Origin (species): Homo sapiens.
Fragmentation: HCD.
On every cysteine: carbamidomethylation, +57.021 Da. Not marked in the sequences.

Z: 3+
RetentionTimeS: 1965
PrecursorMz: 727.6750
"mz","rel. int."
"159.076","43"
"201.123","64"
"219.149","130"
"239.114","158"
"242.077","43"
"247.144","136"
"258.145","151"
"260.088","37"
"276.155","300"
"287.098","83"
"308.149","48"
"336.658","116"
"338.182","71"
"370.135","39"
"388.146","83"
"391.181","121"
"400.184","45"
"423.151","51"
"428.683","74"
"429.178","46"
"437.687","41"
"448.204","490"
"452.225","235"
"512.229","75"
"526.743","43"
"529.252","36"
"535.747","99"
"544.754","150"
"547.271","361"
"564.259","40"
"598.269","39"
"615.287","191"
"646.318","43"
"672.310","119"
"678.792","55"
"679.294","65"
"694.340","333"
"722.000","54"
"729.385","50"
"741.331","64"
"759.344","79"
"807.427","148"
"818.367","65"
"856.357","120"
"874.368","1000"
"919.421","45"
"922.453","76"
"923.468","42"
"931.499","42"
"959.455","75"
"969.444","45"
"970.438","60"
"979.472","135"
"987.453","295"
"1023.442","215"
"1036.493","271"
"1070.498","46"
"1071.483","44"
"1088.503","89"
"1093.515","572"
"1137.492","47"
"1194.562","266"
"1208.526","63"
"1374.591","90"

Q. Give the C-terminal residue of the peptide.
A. K, that is, lysine.

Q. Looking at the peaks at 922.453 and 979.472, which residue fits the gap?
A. Difference 57.019, in line with glycine (G) (residue mass 57.021).

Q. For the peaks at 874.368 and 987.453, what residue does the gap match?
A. Observed 113.085, residue mass 113.084, matched to leucine or isoleucine (L/I).

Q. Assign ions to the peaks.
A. y2 (276.155); y3 (391.181); y4 (448.204); y5 (547.271); y6 (694.340); y7 (807.427); y8 (922.453); y9 (979.472); y10 (1036.493); y11 (1093.515); y12 (1194.562); b2 (239.114); b3 (338.182); b4 (452.225); b5 (615.287); b5^2+ (308.149); b6 (672.310); b6^2+ (336.658); b7 (759.344); b8 (874.368); b8^2+ (437.687); b9 (987.453); b10 (1088.503); b10^2+ (544.754); b14 (1374.591); y2-H2O (258.145); b7-H2O (741.331); b8-H2O (856.357); b8-H2O^2+ (428.683); b8-NH3^2+ (429.178); b9-H2O (969.444); b10-H2O (1070.498); b10-NH3 (1071.483); b10-H2O^2+ (535.747); b11-H2O^2+ (564.259); b14-H2O^2+ (678.792); a9 (959.455); precursor-NH3^3+ (722.000); int TG (159.076); int TV (201.123); int FV-CO (219.149); int GSD-H2O (242.077); int FV (247.144); int GSD (260.088); int GGGD (287.098); int YGSD (423.151); b14-H2O^2+ M+1 (679.294)

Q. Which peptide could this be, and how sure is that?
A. HTVNYGSDLTGGGDLFVGN[Deamidated]EK
Confidence: confident, 99%

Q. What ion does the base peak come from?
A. The identity of the m/z 874.368 peak is b8: the first 8 residues (HTVNYGSD), charge 1+.